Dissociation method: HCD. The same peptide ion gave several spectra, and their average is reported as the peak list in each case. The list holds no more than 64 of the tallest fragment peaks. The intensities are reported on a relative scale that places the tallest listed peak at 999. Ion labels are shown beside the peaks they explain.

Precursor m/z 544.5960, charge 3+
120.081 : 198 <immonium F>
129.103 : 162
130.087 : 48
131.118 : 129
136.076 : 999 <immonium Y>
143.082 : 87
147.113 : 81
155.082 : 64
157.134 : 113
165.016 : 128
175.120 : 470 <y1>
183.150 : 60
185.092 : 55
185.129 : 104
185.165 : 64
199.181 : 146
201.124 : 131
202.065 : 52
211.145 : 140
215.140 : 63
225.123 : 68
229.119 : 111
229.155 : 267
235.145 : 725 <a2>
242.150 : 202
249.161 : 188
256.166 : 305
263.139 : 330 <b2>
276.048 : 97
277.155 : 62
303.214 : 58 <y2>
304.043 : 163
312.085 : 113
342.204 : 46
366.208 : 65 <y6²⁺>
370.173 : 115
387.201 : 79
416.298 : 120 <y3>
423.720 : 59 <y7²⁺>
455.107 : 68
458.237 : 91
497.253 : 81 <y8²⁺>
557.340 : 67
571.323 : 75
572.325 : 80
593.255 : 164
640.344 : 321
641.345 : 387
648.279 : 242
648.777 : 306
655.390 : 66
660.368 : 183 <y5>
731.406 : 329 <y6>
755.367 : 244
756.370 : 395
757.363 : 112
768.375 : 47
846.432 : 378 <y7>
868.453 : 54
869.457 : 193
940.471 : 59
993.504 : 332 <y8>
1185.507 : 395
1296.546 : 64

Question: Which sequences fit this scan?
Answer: {"VYLQC[+31.9898]FDADELKR": "very high, 99%"}

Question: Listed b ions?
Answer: b2.

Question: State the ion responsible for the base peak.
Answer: m/z 136.076 is labelled immonium Y, which refers to the immonium ion of tyrosine.

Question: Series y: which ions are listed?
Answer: y1, y2, y3, y5, y6, y7 and y8.